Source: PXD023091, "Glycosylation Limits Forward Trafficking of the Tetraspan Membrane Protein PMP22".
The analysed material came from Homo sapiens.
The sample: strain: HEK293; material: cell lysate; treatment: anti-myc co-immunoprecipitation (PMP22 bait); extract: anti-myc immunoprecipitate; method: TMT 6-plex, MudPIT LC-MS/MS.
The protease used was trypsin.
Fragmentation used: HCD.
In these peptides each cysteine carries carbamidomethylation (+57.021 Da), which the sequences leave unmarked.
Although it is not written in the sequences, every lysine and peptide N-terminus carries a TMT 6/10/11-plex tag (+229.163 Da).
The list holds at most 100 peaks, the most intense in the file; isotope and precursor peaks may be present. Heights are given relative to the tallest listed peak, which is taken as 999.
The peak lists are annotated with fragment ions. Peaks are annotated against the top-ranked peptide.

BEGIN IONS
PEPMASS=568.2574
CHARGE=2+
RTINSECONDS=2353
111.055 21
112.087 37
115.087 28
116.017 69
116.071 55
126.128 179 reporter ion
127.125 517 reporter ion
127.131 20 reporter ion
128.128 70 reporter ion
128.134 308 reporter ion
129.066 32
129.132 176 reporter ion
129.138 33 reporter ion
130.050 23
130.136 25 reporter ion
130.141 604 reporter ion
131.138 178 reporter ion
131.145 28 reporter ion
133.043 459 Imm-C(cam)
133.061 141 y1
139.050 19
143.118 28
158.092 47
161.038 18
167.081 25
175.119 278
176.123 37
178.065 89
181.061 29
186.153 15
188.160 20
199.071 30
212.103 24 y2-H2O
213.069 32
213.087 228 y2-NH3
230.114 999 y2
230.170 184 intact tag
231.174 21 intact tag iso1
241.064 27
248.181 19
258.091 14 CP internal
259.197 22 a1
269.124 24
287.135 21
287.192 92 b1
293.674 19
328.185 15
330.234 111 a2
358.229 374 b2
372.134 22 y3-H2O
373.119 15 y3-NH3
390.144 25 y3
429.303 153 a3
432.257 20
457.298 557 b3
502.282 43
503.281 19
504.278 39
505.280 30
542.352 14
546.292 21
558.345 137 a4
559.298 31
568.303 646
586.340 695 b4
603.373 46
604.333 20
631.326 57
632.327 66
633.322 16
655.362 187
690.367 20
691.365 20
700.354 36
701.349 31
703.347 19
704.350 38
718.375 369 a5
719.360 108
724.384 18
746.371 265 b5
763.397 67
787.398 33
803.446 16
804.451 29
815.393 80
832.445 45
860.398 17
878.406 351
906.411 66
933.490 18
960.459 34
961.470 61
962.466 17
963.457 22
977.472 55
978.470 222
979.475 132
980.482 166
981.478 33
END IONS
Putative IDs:
1. GAVECCPN (prob. 0.99)
Elemental formula: C42[13C]4H75N12[15N]O16S2 | Mass error: +0.2 ppm | Intensity explained: 63% | Bonds covered: 7 of 7 | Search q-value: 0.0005 | Protein match: DnaJ homolog subfamily A member 1 (DNAJA1, P31689) | Residues: 145-152 | Precursor neutral mass: 1134.500 Da | Order not fixed by the main ion series: none